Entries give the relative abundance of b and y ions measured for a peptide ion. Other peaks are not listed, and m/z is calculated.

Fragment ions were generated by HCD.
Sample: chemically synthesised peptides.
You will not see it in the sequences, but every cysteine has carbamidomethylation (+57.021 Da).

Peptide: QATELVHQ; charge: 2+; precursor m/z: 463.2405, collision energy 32
* 147.076 -> 30 <y1>;
* 200.103 -> 9 <b2>;
* 284.135 -> 100 <y2>;
* 363.693 -> 2 <y6²⁺>;
* 383.204 -> 27 <y3>;
* 390.206 -> 5 <b7²⁺>;
* 496.288 -> 37 <y4>;
* 543.277 -> 2 <b5>;
* 625.330 -> 30 <y5>;
* 726.378 -> 26 <y6>;
* 797.415 -> 7 <y7>

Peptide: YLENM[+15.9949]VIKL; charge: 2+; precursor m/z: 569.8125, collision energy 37
* 132.102 -> 7 <y1>;
* 260.197 -> 100 <y2>;
* 277.155 -> 37 <b2>;
* 373.281 -> 28 <y3>;
* 406.197 -> 4 <b3>;
* 472.349 -> 10 <y4>;
* 520.240 -> 7 <b4>;
* 619.385 -> 7 <y5>;
* 667.276 -> 11 <b5>;
* 733.428 -> 19 <y6>;
* 766.344 -> 3 <b6>;
* 862.470 -> 39 <y7>;
* 975.554 -> 14 <y8>

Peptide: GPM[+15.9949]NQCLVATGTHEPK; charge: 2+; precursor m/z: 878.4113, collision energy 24
* 244.166 -> 67 <y2>;
* 544.218 -> 17 <b5>;
* 668.336 -> 33 <y6>;
* 756.832 -> 17 <b14²⁺>;
* 769.384 -> 50 <y7>;
* 840.421 -> 100 <y8>;
* 916.402 -> 33 <b8>;
* 939.489 -> 50 <y9>;
* 1052.573 -> 33 <y10>;
* 1212.604 -> 50 <y11>;
* 1512.657 -> 33 <b14>

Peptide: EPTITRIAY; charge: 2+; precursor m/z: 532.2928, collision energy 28
* 182.081 -> 35 <y1>;
* 227.103 -> 2 <b2>;
* 253.118 -> 16 <y2>;
* 366.202 -> 1 <y3>;
* 368.721 -> 2 <y6²⁺>;
* 419.245 -> 2 <y7²⁺>;
* 467.771 -> 10 <y8²⁺>;
* 522.303 -> 15 <y4>;
* 623.351 -> 100 <y5>;
* 736.435 -> 19 <y6>;
* 837.483 -> 35 <y7>;
* 882.504 -> 2 <b8>

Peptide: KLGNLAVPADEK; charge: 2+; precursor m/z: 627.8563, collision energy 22
* 147.113 -> 15 <y1>;
* 242.186 -> 10 <b2>;
* 276.155 -> 89 <y2>;
* 391.182 -> 3 <y3>;
* 413.251 -> 3 <b4>;
* 526.335 -> 14 <b5>;
* 559.272 -> 95 <y5>;
* 563.809 -> 2 <y11²⁺>;
* 597.372 -> 12 <b6>;
* 658.341 -> 16 <y6>;
* 696.440 -> 83 <b7>;
* 729.378 -> 30 <y7>;
* 842.462 -> 14 <y8>;
* 864.530 -> 3 <b9>;
* 979.557 -> 100 <b10>;
* 1013.526 -> 39 <y10>;
* 1108.600 -> 16 <b11>;
* 1126.610 -> 35 <y11>

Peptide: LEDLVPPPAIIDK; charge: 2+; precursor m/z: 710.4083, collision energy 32
* 243.134 -> 10 <b2>;
* 358.161 -> 49 <b3>;
* 375.224 -> 1 <y3>;
* 377.229 -> 2 <y7²⁺>;
* 425.755 -> 5 <y8²⁺>;
* 471.245 -> 12 <b4>;
* 488.308 -> 1 <y4>;
* 570.313 -> 3 <b5>;
* 656.398 -> 8 <y6>;
* 753.451 -> 17 <y7>;
* 850.503 -> 100 <y8>;
* 949.572 -> 6 <y9>;
* 1177.683 -> 1 <y11>

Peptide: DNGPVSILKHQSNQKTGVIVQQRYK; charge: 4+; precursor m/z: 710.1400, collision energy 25
* 230.077 -> 38 <b2>;
* 287.099 -> 12 <b3>;
* 681.380 -> 62 <y17³⁺>;
* 719.075 -> 25 <y18³⁺>;
* 722.394 -> 12 <y5>;
* 756.769 -> 25 <y19³⁺>;
* 785.780 -> 75 <y20³⁺>;
* 818.803 -> 25 <y21³⁺>;
* 821.463 -> 12 <y6>;
* 824.960 -> 12 <y14²⁺>;
* 851.154 -> 75 <y22³⁺>;
* 870.161 -> 100 <y23³⁺>

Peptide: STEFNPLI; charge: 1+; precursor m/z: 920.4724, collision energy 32
* 132.102 -> 2 <y1>;
* 189.087 -> 15 <b2>;
* 245.186 -> 29 <y2>;
* 318.130 -> 35 <b3>;
* 342.239 -> 100 <y3>;
* 456.282 -> 14 <y4>;
* 465.198 -> 13 <b4>;
* 579.241 -> 11 <b5>;
* 676.294 -> 8 <b6>;
* 789.378 -> 4 <b7>

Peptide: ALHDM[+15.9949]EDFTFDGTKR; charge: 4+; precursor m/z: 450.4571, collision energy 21
* 175.119 -> 2 <y1>;
* 185.128 -> 2 <b2>;
* 219.111 -> 2 <b4²⁺>;
* 231.145 -> 15 <y4²⁺>;
* 275.480 -> 2 <y7³⁺>;
* 288.659 -> 3 <y5²⁺>;
* 292.628 -> 7 <b5²⁺>;
* 322.187 -> 3 <b3>;
* 324.503 -> 10 <y8³⁺>;
* 357.150 -> 17 <b6²⁺>;
* 362.193 -> 23 <y6²⁺>;
* 362.845 -> 2 <y9³⁺>;
* 412.717 -> 81 <y7²⁺>;
* 414.663 -> 47 <b7²⁺>;
* 437.214 -> 11 <b4>;
* 454.871 -> 3 <y11³⁺>;
* 461.283 -> 7 <y4>;
* 486.251 -> 100 <y8²⁺>;
* 488.197 -> 4 <b8²⁺>;
* 493.214 -> 2 <y12³⁺>;
* 538.721 -> 2 <b9²⁺>;
* 538.900 -> 14 <y13³⁺>;
* 543.764 -> 46 <y9²⁺>;
* 576.310 -> 14 <y5>;
* 576.595 -> 13 <y14³⁺>;
* 584.250 -> 13 <b5>;
* 608.286 -> 11 <y10²⁺>;
* 713.292 -> 10 <b6>;
* 723.378 -> 10 <y6>;
* 739.317 -> 1 <y12²⁺>;
* 824.426 -> 3 <y7>;
* 828.319 -> 17 <b7>;
* 975.388 -> 2 <b8>

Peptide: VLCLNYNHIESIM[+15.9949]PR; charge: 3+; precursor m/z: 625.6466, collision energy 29
* 175.119 -> 3 <y1>;
* 213.160 -> 30 <b2>;
* 272.172 -> 8 <y2>;
* 373.190 -> 15 <b3>;
* 419.207 -> 8 <y3>;
* 499.758 -> 13 <y8²⁺>;
* 532.291 -> 2 <y4>;
* 556.779 -> 7 <y9²⁺>;
* 619.323 -> 14 <y5>;
* 638.311 -> 15 <y10²⁺>;
* 695.333 -> 42 <y11²⁺>;
* 748.366 -> 29 <y6>;
* 751.875 -> 49 <y12²⁺>;
* 831.890 -> 100 <y13²⁺>;
* 861.450 -> 17 <y7>;
* 888.432 -> 19 <y14²⁺>;
* 998.509 -> 13 <y8>;
* 1112.552 -> 7 <y9>;
* 1275.615 -> 2 <y10>

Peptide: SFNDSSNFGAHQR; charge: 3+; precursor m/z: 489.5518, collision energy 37
* 175.119 -> 20 <y1>;
* 220.622 -> 5 <y3²⁺>;
* 235.108 -> 18 <b2>;
* 256.140 -> 2 <y4²⁺>;
* 284.651 -> 6 <y5²⁺>;
* 303.178 -> 28 <y2>;
* 349.151 -> 2 <b3>;
* 358.185 -> 14 <y6²⁺>;
* 415.207 -> 7 <y7²⁺>;
* 440.236 -> 35 <y3>;
* 458.723 -> 8 <y8²⁺>;
* 502.239 -> 8 <y9²⁺>;
* 511.274 -> 23 <y4>;
* 559.752 -> 5 <y10²⁺>;
* 568.295 -> 100 <y5>;
* 616.774 -> 3 <y11²⁺>;
* 715.363 -> 45 <y6>;
* 829.406 -> 26 <y7>;
* 916.438 -> 22 <y8>;
* 1003.470 -> 18 <y9>;
* 1118.497 -> 2 <y10>

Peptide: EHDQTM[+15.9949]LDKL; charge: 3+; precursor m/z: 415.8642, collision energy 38
* 132.102 -> 52 <y1>;
* 260.197 -> 96 <y2>;
* 267.109 -> 100 <b2>;
* 375.224 -> 74 <y3>;
* 382.136 -> 65 <b3>;
* 488.308 -> 35 <y4>;
* 510.194 -> 24 <b4>;
* 611.242 -> 11 <b5>;
* 635.343 -> 9 <y5>

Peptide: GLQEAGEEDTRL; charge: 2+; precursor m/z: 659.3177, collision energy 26
* 171.113 -> 18 <b2>;
* 288.203 -> 5 <y2>;
* 299.171 -> 31 <b3>;
* 389.251 -> 25 <y3>;
* 410.196 -> 4 <y7²⁺>;
* 428.214 -> 21 <b4>;
* 445.714 -> 4 <y8²⁺>;
* 499.251 -> 19 <b5>;
* 504.278 -> 13 <y4>;
* 556.273 -> 7 <b6>;
* 574.265 -> 28 <y10²⁺>;
* 593.770 -> 4 <b11²⁺>;
* 630.807 -> 1 <y11²⁺>;
* 633.320 -> 26 <y5>;
* 685.315 -> 3 <b7>;
* 762.363 -> 15 <y6>;
* 814.358 -> 1 <b8>;
* 819.384 -> 100 <y7>;
* 890.421 -> 66 <y8>;
* 1019.464 -> 56 <y9>;
* 1147.523 -> 9 <y10>